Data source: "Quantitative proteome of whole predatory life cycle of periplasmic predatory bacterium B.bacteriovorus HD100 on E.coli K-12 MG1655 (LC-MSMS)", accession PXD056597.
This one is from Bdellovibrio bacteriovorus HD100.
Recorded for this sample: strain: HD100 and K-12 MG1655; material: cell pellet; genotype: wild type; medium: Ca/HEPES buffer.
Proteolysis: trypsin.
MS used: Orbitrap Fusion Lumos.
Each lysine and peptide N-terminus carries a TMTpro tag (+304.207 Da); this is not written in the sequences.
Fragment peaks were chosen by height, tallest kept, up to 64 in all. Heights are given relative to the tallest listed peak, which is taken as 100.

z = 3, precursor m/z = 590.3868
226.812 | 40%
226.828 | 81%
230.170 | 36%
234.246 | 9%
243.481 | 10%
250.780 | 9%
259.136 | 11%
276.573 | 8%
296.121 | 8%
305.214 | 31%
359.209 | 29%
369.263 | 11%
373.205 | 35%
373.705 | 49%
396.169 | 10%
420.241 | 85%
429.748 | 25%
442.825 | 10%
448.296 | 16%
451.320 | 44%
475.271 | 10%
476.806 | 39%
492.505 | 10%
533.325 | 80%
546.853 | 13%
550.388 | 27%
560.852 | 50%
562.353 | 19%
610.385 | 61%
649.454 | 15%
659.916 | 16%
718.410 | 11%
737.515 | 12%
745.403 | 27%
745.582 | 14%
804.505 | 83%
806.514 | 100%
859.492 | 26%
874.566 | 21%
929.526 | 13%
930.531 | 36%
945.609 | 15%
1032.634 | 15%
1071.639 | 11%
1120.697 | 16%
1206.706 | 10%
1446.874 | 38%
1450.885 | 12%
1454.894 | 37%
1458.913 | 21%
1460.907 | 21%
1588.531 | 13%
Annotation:
451.320  y1 +K
550.388  y2 +V
649.454  y3 +V
874.566  y6 +GPA
945.609  y7 +A
1032.634  y8 +S
737.515  b1 +K
369.263  b1++
448.296  b3++ +SA
476.806  b4++ +G
1120.697  b6 +PA
560.852  b6++
610.385  b7++ +V
659.916  b8++ +V
305.214  intact tag
Assignment: KSAGPAVVK
Posterior probability: 99%
Modifications: only the fixed ones
Share of listed intensity explained: 27%
Backbone bonds with an ion: 7 of 8
Taxon: Bdellovibrio bacteriovorus
Precursor neutral mass: 1768.139 Da
Order not fixed by the main ion series: P5-A6